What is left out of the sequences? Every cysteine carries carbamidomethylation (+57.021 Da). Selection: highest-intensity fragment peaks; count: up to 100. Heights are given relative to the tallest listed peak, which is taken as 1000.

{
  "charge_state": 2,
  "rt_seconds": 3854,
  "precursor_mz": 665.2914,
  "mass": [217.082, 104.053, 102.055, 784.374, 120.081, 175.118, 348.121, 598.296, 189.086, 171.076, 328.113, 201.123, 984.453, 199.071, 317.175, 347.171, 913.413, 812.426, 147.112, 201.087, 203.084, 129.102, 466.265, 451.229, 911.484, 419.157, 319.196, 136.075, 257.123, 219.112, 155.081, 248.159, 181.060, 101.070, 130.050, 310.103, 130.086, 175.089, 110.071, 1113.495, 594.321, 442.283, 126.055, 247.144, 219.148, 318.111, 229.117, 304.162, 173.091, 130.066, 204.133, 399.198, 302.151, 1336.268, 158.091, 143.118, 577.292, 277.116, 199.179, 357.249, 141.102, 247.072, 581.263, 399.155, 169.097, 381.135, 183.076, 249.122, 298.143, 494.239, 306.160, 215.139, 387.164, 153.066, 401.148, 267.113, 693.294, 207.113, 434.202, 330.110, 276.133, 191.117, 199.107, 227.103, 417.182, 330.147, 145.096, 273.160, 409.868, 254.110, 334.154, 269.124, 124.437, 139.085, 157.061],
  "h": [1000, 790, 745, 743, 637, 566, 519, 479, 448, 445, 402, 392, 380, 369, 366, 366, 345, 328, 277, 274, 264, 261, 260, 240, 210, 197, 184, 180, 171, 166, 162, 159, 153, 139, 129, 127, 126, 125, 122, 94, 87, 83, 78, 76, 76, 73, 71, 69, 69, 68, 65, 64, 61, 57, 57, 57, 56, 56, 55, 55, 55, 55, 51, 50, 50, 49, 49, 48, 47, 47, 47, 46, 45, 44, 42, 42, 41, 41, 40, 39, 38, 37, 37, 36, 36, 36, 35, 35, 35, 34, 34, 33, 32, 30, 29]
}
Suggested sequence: ESEAEWFFER [99%]
PTMs: none
Formula: C61H80N14O20
Monoisotopic mass: 1328.5673 Da
Error: +0.7 ppm
Explained intensity: 45%
Bonds covered: 8 of 9
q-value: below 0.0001
Observed mass: 1328.568 Da
Stretches of unproven order: E1-S2
Fragment assignments:
m/z 175.118: y1
m/z 304.162: y2
m/z 451.229: y3
m/z 598.296: y4
m/z 784.374: y5
m/z 913.413: y6
m/z 984.453: y7
m/z 1113.495: y8
m/z 217.082: b2
m/z 158.091: y1-NH3
m/z 434.202: y3-NH3
m/z 199.071: b2-H2O
m/z 328.113: b3-H2O
m/z 102.055: a1
m/z 189.086: a2
m/z 173.091: int(EA-CO)
m/z 183.076: int(EA-H2O)
m/z 201.087: int(EA)
m/z 249.122: int(FE-CO)
m/z 277.116: int(FE)
m/z 306.160: int(WF-CO)
m/z 334.154: int(WF)
m/z 387.164: int(AEW)
m/z 120.081: immonium F
Probably mixed in: TDMAVFAQFATK (2+, m/z 665.33): y1 147.112, y2 248.159, y3 319.196, b3 348.121, b4 419.157, y4 466.265, y5 594.321, y7 812.426

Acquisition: Conditions of this sample: material: cell pellet. Enzymatic digestion was performed using trypsin. Instrument | Q Exactive.